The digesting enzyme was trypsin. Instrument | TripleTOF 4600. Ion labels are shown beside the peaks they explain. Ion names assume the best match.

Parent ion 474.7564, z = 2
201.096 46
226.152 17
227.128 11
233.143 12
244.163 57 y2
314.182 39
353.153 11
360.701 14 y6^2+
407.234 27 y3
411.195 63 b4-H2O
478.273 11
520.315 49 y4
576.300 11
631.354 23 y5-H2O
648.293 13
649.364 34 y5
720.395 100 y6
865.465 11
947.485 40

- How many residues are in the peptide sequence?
  It contains 8 residues.

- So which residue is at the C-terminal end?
  Lysine, i.e. K.

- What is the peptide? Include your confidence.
  EVAELYPK
Reliability: near certain, 99%

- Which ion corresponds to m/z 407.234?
  For m/z 407.234, the assignment is y3: the last 3 residues (YPK), charge 1+.

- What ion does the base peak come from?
  m/z 720.395 is identified as y6, representing the last 6 residues (AELYPK), charge 1+.

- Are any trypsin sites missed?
  Count: 0.

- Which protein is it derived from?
  Isocitrate dehydrogenase [NAD] subunit, mitochondrial (XELAEV_18008676mg, A0A974HZV4), residues 262 to 269; the same sequence is also encoded elsewhere (other genes: 1).